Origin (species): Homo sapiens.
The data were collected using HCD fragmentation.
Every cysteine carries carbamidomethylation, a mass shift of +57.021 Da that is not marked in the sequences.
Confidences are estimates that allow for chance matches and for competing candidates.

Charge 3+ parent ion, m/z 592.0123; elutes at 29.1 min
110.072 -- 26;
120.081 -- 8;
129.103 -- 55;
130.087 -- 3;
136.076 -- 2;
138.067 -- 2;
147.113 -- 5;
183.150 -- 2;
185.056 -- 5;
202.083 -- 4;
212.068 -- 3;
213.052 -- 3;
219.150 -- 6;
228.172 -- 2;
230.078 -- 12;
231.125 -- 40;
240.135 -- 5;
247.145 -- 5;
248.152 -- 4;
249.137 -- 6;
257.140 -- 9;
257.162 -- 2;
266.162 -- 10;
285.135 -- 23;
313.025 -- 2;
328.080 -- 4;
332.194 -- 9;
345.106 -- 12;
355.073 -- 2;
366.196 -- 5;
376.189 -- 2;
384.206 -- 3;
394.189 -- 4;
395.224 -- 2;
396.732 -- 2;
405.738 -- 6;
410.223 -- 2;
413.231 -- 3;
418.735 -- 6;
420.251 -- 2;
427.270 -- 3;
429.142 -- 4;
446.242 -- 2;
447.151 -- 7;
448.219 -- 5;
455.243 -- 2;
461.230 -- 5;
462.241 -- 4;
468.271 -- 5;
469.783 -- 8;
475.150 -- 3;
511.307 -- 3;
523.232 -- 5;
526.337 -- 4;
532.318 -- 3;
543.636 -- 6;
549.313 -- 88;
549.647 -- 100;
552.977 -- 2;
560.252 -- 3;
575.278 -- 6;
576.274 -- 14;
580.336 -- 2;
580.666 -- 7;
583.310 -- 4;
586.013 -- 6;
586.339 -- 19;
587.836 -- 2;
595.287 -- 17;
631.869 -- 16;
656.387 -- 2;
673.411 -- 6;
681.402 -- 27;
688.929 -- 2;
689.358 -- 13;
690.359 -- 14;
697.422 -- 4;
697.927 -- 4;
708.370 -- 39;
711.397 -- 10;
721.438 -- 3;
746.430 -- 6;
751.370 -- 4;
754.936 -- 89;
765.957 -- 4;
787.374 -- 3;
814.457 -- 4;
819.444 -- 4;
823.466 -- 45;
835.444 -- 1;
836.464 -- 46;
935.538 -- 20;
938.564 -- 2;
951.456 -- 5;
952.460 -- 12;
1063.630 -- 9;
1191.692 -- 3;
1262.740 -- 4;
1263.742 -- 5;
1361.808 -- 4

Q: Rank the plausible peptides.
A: KHFVAQKVKLFRASD
Probability correct: 99%
Competing matches: none

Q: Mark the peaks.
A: imm(H) at 110.072, imm(F) at 120.081, FV-CO internal at 219.150, KV internal at 228.172, FV internal at 247.145, b2-H2O+ at 248.152, b2-NH3+ at 249.137, HF-CO internal at 257.140, QK internal at 257.162, b2+ at 266.162, HF internal at 285.135, HFV internal at 384.206, b3-H2O+ at 395.224, y7-NH3++ at 410.223, b3+ at 413.231, y7++ at 418.735, b7++ at 420.251, VAQK internal at 427.270, FVAQ internal at 446.242, y4+ at 448.219, HFVA internal at 455.243, y8++ at 468.271, b8++ at 469.783, y9++ at 532.318, y14+++ at 549.313, y14+++ isotope at 549.647, parent-H2O+++ at 586.013, parent-NH3+++ at 586.339, y10-NH3++ at 587.836, y5+ at 595.287, y11++ at 631.869, y12++ at 681.402, y6-H2O+ at 690.359, y6+ at 708.370, b6+ at 711.397, y13-NH3++ at 746.430, y13++ at 754.936, y14-H2O++ at 814.457, y7-NH3+ at 819.444, y14++ at 823.466, y7+ at 836.464, y8+ at 935.538, b8+ at 938.564, y9+ at 1063.630, y10+ at 1191.692, y11+ at 1262.740, y11+ isotope at 1263.742, y12+ at 1361.808